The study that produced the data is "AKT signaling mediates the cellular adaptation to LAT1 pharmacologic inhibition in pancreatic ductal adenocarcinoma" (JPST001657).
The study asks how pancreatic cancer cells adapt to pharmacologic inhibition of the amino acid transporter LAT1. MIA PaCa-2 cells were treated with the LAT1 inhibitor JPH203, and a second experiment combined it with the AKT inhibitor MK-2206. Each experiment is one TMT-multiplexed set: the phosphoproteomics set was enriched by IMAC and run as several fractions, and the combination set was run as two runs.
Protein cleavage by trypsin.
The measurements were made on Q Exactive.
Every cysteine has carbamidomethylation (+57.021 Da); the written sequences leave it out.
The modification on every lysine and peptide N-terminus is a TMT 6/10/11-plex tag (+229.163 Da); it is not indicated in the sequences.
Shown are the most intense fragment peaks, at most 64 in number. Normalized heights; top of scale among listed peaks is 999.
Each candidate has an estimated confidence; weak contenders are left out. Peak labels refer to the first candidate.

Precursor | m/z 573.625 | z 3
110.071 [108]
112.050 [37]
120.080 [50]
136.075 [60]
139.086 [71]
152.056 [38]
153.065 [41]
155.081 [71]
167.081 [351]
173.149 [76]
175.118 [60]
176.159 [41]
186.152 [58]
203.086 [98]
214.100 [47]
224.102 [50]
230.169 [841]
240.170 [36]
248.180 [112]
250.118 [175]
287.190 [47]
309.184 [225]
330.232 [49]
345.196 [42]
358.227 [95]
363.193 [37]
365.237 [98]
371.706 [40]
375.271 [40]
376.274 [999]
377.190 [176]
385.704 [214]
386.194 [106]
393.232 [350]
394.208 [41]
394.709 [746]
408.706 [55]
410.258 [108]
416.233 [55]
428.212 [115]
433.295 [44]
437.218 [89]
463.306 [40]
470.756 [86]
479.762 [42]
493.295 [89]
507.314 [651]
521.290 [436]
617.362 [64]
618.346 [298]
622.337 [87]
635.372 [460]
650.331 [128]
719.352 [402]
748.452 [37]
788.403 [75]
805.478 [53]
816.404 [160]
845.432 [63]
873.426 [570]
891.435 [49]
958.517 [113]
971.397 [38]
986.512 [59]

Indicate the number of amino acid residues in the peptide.
Length: 10 residues.

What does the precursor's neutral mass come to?
The calculation (m/z − 1.00728) × 3 returns 1717.853 Da.

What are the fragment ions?
y1	376.274
y2	507.314
y3	635.372
y4	748.452
y5	805.478
b1	393.232
b2	521.290
b3	650.331
b6	971.397
y3-H2O	617.362
y3-NH3	618.346
b4-H3PO4	719.352
b5-H3PO4	816.404
b6-H3PO4	873.426
b7-H3PO4	986.512
a1	365.237
a2	493.295
a3	622.337
internal PG	155.081
immonium Y	136.075
whole tag	230.169

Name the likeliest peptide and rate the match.
YQES[+79.9663]PGIQMK
P(correct): 0.99

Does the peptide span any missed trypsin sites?
There are none.

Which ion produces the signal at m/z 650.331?
Ion: b3. m/z: 650.331. Corresponds to the first 3 residues (YQE), charge 1+.

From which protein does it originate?
Probable ATP-dependent RNA helicase DDX20 (DDX20, Q9UHI6), residues 711 to 720.